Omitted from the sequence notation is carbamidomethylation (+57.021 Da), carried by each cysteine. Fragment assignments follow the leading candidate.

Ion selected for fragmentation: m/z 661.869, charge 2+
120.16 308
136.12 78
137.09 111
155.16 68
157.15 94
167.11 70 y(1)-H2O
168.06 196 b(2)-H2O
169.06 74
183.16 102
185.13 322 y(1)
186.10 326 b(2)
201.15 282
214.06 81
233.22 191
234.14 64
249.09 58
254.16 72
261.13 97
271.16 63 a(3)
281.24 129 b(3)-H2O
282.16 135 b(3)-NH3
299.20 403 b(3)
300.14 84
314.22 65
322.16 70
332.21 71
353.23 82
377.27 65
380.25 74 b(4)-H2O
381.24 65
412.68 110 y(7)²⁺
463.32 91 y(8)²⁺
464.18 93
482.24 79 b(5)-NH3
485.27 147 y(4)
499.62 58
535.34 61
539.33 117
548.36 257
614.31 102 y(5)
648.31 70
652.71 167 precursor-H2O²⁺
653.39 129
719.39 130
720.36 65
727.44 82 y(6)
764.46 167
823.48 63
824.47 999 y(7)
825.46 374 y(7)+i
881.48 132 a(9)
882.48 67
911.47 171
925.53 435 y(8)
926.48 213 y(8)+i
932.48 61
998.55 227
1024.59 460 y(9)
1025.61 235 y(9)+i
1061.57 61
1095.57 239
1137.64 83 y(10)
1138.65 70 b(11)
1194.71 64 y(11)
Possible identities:
1. QGIVTPIEAQTR(+10)	0.99
Modified residues: a heavy SILAC label on R12
Monoisotopic mass: 1321.7229 Da
Intensity explained: 57%
Bond coverage: 9 of 11
Taxon: Homo sapiens
Order taken from the database: A9-T11

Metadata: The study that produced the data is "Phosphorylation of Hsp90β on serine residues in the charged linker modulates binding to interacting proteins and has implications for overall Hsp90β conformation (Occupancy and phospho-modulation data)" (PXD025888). In terms of species, the sample is from Homo sapiens. Note that the instrument was Orbitrap Fusion. Fragment tolerance: 0.5 m/z.